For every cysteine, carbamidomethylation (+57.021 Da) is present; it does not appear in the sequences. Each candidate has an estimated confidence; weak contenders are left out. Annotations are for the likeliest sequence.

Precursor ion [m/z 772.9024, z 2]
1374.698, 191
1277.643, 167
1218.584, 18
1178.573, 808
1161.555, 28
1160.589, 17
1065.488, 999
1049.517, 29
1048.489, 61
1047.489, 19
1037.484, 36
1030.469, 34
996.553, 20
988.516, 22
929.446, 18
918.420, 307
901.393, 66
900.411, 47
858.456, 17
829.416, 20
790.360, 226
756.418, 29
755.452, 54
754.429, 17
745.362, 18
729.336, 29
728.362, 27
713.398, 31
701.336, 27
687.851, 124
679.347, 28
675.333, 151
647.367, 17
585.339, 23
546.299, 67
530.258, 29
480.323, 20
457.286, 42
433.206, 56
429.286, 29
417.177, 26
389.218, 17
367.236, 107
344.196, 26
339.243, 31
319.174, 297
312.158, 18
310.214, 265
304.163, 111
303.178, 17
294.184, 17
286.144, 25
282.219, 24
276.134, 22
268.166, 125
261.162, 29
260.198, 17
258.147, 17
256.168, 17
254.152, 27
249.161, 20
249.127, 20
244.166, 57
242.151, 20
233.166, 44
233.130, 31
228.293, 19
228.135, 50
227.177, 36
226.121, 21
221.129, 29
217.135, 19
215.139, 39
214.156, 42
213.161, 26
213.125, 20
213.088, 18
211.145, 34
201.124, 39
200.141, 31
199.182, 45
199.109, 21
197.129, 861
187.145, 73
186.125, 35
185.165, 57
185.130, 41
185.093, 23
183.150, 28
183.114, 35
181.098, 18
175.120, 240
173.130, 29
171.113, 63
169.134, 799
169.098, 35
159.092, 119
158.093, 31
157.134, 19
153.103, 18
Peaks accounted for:
y1	175.120
y2	304.163
y3	433.206
y5	675.333
y6	790.360
y7	918.420
y8	1065.488
y9	1178.573
y10	1277.643
y11	1374.698
y11++	687.851
b2	171.113
b3	268.166
b4	367.236
b5	480.323
b7	755.452
y1-NH3	158.093
y7-H2O	900.411
y7-NH3	901.393
y9-NH3	1161.555
b2-H2O	153.103
a4	339.243
int. PV-CO	169.134
int. IP-CO	183.150
int. VI-CO	185.165
int. PV	197.129
int. IP	211.145
int. VI	213.161
int. IF-CO	233.166
int. IF	261.162
int. FQ	276.134
int. IPV	310.214
int. IFQ	389.218
int. PVIF	457.286
int. PVIFQ	585.339
Peptide: GIPVIFQDELEER
Probability: 99%
Mass error: +1.3 ppm
Share of listed intensity explained: 74%
Precursor neutral mass: 1543.790 Da
Residues the ladder does not order: G1-I2, E9-L10

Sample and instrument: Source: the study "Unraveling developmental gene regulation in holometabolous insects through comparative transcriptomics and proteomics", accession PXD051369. Sample from Bombyx mori. Sample conditions: material: whole animal; time: pupa, day 3 post-pupation; stage: pupa. Cleaved with trypsin. The measurements used Orbitrap Exploris 480 as the mass spectrometer and HCD for fragmentation.